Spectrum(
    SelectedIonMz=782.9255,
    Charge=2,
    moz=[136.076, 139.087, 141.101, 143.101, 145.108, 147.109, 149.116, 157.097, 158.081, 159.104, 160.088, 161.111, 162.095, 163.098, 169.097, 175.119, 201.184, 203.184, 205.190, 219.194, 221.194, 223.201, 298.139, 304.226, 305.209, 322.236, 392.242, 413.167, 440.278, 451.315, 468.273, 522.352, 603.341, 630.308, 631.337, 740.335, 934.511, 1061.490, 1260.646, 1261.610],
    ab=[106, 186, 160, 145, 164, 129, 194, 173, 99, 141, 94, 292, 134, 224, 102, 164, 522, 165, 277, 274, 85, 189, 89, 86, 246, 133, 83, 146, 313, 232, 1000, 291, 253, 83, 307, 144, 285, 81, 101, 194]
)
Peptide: [iTRAQ8plex]-YYPAEDAK[iTRAQ8plex]
Estimated probability: 95%
Modifications: an iTRAQ 8-plex tag on the N-terminus and an iTRAQ 8-plex tag on K8; Intensity explained: 40%; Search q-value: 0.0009; Organism: Phaeodactylum tricornutum
Identified fragments: 451.315: y1, 522.352: y2, 934.511: y6, 468.273: b1, 631.337: b2, 440.278: a1, 603.341: a2, 298.139: PAE internal, 413.167: PAED internal, 136.076: immonium Y, 305.209: whole tag

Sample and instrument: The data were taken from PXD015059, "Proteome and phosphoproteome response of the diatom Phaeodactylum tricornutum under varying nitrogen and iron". Sample from Phaeodactylum tricornutum. Experimental condition: material: cells. The protein sample was treated with trypsin for digestion. These spectra were measured on LTQ Orbitrap Velos.